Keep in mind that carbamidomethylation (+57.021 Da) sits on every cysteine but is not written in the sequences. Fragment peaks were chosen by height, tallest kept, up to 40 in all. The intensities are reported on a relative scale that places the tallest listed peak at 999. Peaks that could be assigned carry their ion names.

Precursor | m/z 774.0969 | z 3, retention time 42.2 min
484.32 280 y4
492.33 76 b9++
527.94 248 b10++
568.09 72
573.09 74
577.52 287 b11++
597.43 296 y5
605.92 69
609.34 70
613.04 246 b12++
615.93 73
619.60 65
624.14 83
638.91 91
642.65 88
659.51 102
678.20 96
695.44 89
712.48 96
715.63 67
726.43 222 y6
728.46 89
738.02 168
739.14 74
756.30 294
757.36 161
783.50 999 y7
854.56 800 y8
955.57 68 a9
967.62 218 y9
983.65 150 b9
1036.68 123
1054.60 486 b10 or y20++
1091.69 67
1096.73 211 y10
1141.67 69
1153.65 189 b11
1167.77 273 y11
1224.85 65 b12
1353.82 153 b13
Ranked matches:
- LVVQTTDPEAVAELAGELPVLR - 99%
Modifications: none; Elemental formula: C103H174N26O34; Intensity explained: 71%; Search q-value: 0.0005; Observed mass: 2319.269 Da; Stretches of unproven order: L1-E9, P19-R22

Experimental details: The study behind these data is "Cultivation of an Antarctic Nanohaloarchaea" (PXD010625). Experimental condition: run type: fraction series; organism: Candidatus Nanohaloarchaeum antarcticus with Halorubrum lacusprofundi (enrichment co-culture); material: cells (whole cell protein extract); extract: SDS-PAGE gel slice, in-gel trypsin digest; fraction: gel slice 175-315 kDa. Proteins were subjected to digestion with trypsin. The peptides were measured on Orbitrap Fusion Lumos. Fragment m/z values are accurate only to about 0.5.